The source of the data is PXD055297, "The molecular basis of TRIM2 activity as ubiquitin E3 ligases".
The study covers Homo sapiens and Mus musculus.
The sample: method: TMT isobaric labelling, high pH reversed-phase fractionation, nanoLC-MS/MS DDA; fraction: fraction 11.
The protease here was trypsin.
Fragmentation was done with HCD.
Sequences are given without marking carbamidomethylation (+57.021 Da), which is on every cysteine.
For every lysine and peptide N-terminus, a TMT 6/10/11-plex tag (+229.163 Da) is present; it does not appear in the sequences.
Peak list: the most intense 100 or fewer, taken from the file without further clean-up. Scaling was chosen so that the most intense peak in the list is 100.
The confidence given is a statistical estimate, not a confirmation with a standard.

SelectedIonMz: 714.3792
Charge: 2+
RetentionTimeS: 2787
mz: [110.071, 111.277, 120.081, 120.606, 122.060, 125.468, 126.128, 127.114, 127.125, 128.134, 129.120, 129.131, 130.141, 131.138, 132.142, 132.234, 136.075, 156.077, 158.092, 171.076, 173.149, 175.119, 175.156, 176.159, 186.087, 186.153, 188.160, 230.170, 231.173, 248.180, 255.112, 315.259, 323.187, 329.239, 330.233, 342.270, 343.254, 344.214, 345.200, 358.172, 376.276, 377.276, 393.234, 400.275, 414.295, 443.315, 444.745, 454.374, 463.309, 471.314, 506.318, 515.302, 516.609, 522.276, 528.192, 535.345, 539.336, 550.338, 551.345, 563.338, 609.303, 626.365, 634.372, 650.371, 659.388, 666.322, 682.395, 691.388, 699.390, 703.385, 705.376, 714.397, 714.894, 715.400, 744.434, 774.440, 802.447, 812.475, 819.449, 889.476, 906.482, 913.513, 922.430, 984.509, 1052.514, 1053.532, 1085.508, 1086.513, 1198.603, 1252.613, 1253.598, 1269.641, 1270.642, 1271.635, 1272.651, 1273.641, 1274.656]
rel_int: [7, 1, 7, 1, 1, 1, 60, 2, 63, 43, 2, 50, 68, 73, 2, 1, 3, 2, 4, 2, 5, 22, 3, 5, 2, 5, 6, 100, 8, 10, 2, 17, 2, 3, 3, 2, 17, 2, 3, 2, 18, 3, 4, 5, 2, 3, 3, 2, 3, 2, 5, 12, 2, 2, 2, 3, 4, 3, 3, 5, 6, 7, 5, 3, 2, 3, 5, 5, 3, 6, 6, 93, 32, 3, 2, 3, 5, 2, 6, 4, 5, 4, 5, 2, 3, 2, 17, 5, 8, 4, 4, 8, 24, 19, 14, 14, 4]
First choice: IYGAGQSFAER - confident, 99%
Modifications: only the fixed ones
Calculated monoisotopic mass: 1426.7408 Da
Explained intensity: 59%
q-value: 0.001
Source protein: DNA polymerase subunit gamma-1 (Polg, P54099)
Position in protein: 933-943
Organism: Mus musculus
Measured neutral mass: 1426.744 Da
Order not fixed by the main ion series: F8-E10
Fragment assignments: 120.081 -> F immonium, 126.128 -> tag reporter, 127.125 -> tag reporter, 128.134 -> tag reporter, 129.131 -> tag reporter, 130.141 -> tag reporter, 131.138 -> tag reporter, 132.142 -> tag reporter M+1, 136.075 -> Y immonium, 158.092 -> y_1-17, 175.119 -> y_1, 186.087 -> int GAG, 230.170 -> intact tag, 231.173 -> intact tag M+1, 315.259 -> a_1, 343.254 -> b_1, 358.172 -> y_3-17, 506.318 -> b_2, 522.276 -> y_4, 535.345 -> a_3, 563.338 -> b_3, 609.303 -> y_5, 634.372 -> b_4, 691.388 -> b_5, 705.376 -> precursor-18^2, 819.449 -> b_6, 889.476 -> b_7-17, 906.482 -> b_7, 922.430 -> y_9, 1085.508 -> y_10, 1086.513 -> y_10 M+1
Probably co-isolated: IGDTSVSYK (2+), giving 376.276 -> y_1, 400.275 -> b_2, 515.302 -> b_3, 539.336 -> y_2, 626.365 -> y_3, 703.385 -> b_5, 802.447 -> b_6, 812.475 -> y_5, 913.513 -> y_6